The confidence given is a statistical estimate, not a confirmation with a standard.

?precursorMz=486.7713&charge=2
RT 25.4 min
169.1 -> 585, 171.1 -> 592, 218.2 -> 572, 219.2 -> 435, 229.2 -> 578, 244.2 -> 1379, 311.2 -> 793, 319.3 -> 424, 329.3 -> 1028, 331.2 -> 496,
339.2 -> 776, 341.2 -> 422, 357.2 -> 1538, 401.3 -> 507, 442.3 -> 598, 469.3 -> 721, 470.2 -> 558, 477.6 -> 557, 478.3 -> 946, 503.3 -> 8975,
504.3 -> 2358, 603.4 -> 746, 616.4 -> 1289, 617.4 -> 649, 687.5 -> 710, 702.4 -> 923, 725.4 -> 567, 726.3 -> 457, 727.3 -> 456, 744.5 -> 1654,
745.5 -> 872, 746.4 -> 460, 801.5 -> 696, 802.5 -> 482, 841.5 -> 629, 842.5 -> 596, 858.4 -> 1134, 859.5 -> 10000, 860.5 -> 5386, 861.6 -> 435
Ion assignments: [(218.2, "y2"), (319.3, "y3"), (503.3, "y5"), (616.4, "y6"), (687.5, "y7"), (744.5, "y8"), (859.5, "y9"), (229.2, "b2"), (357.2, "b4"), (841.5, "y9-H2O"), (339.2, "b4-H2O"), (329.3, "a4"), (442.3, "a5"), (504.3, "y5 isotope"), (617.4, "y6 isotope"), (745.5, "y8 isotope"), (860.5, "y9 isotope")]
Peptide matches:
1. IN(deam)GAIPSTAK | 0.98
Modified residues: deamidation on N2 | Elemental formula: C42H73N11O15 | Calculated mass: 971.5288 Da | Matched intensity: 72% | Bond coverage: 7 of 9 | Order taken from the database: P6-S7, A9-K10

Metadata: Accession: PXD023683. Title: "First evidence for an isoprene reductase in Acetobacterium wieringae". Sample details: organism: enrichment culture (Acetobacterium wieringae and Comamonas sp.); material: cells; medium: H2/bicarbonate minimal medium; treatment: no isoprene; time: 10 days. Digestion enzyme: trypsin. Peptides were fragmented with HCD and the spectra were recorded on Orbitrap Fusion Lumos. Expect fragment mass errors of up to 0.5 m/z.